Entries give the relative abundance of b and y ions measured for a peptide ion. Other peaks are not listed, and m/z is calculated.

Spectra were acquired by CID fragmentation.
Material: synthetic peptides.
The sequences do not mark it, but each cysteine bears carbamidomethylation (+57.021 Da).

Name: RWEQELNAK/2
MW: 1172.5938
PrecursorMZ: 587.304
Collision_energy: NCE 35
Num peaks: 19
218.150 21 y(2)
300.648 1 b(4)(2+)
332.193 20 y(3)
343.188 10 b(2)
365.169 6 b(5)(2+)
421.711 5 b(6)(2+)
445.277 41 y(4)
472.230 34 b(3)
478.733 4 b(7)(2+)
514.251 34 b(8)(2+)
574.320 7 y(5)
600.289 20 b(4)
702.378 17 y(6)
729.331 100 b(5)
831.421 4 y(7)
842.416 69 b(6)
956.458 62 b(7)
1017.500 11 y(8)
1027.496 60 b(8)

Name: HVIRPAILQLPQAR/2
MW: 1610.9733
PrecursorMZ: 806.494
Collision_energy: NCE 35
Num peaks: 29
237.135 6 b(2)
350.219 4 b(3)
394.250 1 b(7)(2+)
450.793 2 b(8)(2+)
471.267 12 y(4)
506.320 17 b(4)
514.822 9 b(9)(2+)
553.838 2 y(10)(2+)
571.364 6 b(10)(2+)
584.352 7 y(5)
603.373 2 b(5)
619.890 2 b(11)(2+)
631.888 5 y(11)(2+)
674.410 3 b(6)
683.919 4 b(12)(2+)
688.430 9 y(12)(2+)
712.410 5 y(6)
719.438 6 b(13)(2+)
737.964 5 y(13)(2+)
787.494 7 b(7)
825.494 9 y(7)
900.578 8 b(8)
938.578 5 y(8)
1009.615 3 y(9)
1028.636 16 b(9)
1106.668 100 y(10)
1141.720 40 b(10)
1366.832 4 b(12)
1437.869 12 b(13)

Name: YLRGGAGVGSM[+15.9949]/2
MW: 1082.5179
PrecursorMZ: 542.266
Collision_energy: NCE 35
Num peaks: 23
166.053 12 y(1)
253.085 10 y(2)
274.153 1 b(5)(2+)
277.155 4 b(2)
310.107 33 y(3)
404.193 1 y(9)(2+)
409.175 7 y(4)
416.227 1 b(9)(2+)
433.256 14 b(3)
459.743 3 b(10)(2+)
460.735 2 y(10)(2+)
466.197 10 y(5)
490.277 4 b(4)
547.299 3 b(5)
594.255 3 y(7)
618.336 18 b(6)
651.277 11 y(8)
675.357 11 b(7)
774.426 100 b(8)
807.378 23 y(9)
831.447 25 b(9)
918.479 33 b(10)
920.462 2 y(10)

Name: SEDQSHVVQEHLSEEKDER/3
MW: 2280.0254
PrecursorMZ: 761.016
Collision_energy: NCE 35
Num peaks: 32
304.162 39 y(2)
419.188 2 y(3)
503.246 2 y(8)(2+)
547.283 5 y(4)
571.775 8 y(9)(2+)
636.297 2 y(10)(2+)
638.781 12 b(11)(2+)
676.326 4 y(5)
684.258 5 b(6)
695.323 12 b(12)(2+)
700.326 3 y(11)(2+)
738.839 4 b(13)(2+)
749.860 10 y(12)(2+)
783.327 9 b(7)
799.394 10 y(13)(2+)
803.361 3 b(14)(2+)
805.369 4 y(6)
867.882 22 b(15)(2+)
882.395 7 b(8)
892.401 27 y(7)
911.440 15 y(15)(2+)
931.929 6 b(16)(2+)
975.469 3 y(16)(2+)
989.443 100 b(17)(2+)
1005.485 10 y(8)
1010.454 3 b(9)
1032.983 13 y(17)(2+)
1053.964 6 b(18)(2+)
1139.496 8 b(10)
1142.544 2 y(9)
1276.555 4 b(11)
1389.639 1 b(12)

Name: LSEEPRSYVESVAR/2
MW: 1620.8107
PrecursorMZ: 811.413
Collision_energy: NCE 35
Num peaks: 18
432.257 13 y(4)
561.299 4 y(5)
582.312 100 y(10)(2+)
639.304 2 b(11)(2+)
646.833 18 y(11)(2+)
660.367 5 y(6)
688.838 1 b(12)(2+)
711.355 1 y(12)(2+)
712.362 3 b(6)
754.871 3 y(13)(2+)
823.431 3 y(7)
910.463 11 y(8)
962.458 2 b(8)
1061.526 2 b(9)
1190.569 15 b(10)
1277.601 2 b(11)
1376.669 4 b(12)
1447.706 8 b(13)

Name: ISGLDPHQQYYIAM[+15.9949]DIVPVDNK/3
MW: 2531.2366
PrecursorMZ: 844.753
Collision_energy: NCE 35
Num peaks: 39
261.156 3 y(2)
371.229 1 b(4)
376.183 6 y(3)
475.251 2 y(4)
486.256 7 b(5)
488.746 1 b(9)(2+)
523.763 1 y(9)(2+)
559.282 2 y(10)(2+)
570.278 1 b(10)(2+)
572.304 67 y(5)
583.309 3 b(6)
615.824 4 y(11)(2+)
651.809 6 b(11)(2+)
671.372 18 y(6)
697.355 3 y(12)(2+)
708.351 4 b(12)(2+)
720.367 2 b(7)
743.870 9 b(13)(2+)
784.456 5 y(7)
817.388 17 b(14)(2+)
874.901 13 b(15)(2+)
899.483 9 y(8)
931.443 31 b(16)(2+)
975.475 3 y(16)(2+)
976.485 3 b(9)
980.977 100 b(17)(2+)
1024.001 24 y(17)(2+)
1029.504 3 b(18)(2+)
1046.519 8 y(9)
1079.038 9 b(19)(2+)
1081.515 4 y(18)(2+)
1117.556 9 y(10)
1136.551 7 b(20)(2+)
1138.057 1 y(19)(2+)
1139.548 2 b(10)
1166.568 6 y(20)(2+)
1230.640 2 y(11)
1302.611 4 b(11)
1415.695 5 b(12)

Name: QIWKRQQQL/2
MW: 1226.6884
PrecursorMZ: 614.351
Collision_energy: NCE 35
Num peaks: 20
242.150 19 b(2)
260.160 6 y(2)
336.693 2 y(5)(2+)
356.716 2 b(5)(2+)
388.219 4 y(3)
400.741 5 y(6)(2+)
420.746 4 b(6)(2+)
428.229 10 b(3)
484.775 11 b(7)(2+)
493.780 69 y(7)(2+)
516.278 2 y(4)
548.804 100 b(8)(2+)
550.322 21 y(8)(2+)
556.324 3 b(4)
672.379 48 y(5)
712.425 9 b(5)
800.474 27 y(6)
840.484 8 b(6)
968.542 12 b(7)
986.553 65 y(7)

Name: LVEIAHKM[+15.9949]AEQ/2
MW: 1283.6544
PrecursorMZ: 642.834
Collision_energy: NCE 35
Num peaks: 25
213.160 18 b(2)
276.119 3 y(2)
342.202 31 b(3)
347.156 3 y(3)
380.176 4 y(6)(2+)
415.695 6 y(7)(2+)
455.286 18 b(4)
469.760 1 b(8)(2+)
472.237 11 y(8)(2+)
494.192 6 y(4)
505.279 12 b(9)(2+)
526.324 12 b(5)
536.758 54 y(9)(2+)
569.800 100 b(10)(2+)
586.292 13 y(10)(2+)
622.286 31 y(5)
663.382 24 b(6)
759.345 67 y(6)
791.477 17 b(7)
830.383 50 y(7)
938.513 7 b(8)
943.467 19 y(8)
1009.550 24 b(9)
1072.509 16 y(9)
1138.593 41 b(10)

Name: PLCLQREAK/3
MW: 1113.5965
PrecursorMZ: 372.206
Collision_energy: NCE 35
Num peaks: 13
147.113 5 y(1)
211.144 12 b(2)
218.150 24 y(2)
316.180 1 y(5)(2+)
347.193 2 y(3)
384.713 6 b(6)(2+)
449.234 68 b(7)(2+)
452.737 85 y(7)(2+)
484.259 12 b(4)
503.294 3 y(4)
509.279 100 y(8)(2+)
631.352 2 y(5)
744.436 1 y(6)

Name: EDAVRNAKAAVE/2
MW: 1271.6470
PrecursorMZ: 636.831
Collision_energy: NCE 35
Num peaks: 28
245.077 1 b(2)
247.129 8 y(2)
316.114 7 b(3)
378.685 2 b(7)(2+)
389.203 5 y(4)
415.182 5 b(4)
429.743 4 y(8)(2+)
442.733 8 b(8)(2+)
478.251 35 b(9)(2+)
479.277 2 y(9)(2+)
513.770 54 b(10)(2+)
514.796 100 y(10)(2+)
517.298 10 y(5)
563.304 88 b(11)(2+)
571.283 31 b(5)
572.309 47 y(11)(2+)
588.335 78 y(6)
685.326 9 b(6)
702.378 9 y(7)
756.363 67 b(7)
858.479 10 y(8)
884.458 70 b(8)
955.496 21 b(9)
957.548 2 y(9)
1026.533 22 b(10)
1028.585 4 y(10)
1125.601 1 b(11)
1143.612 1 y(11)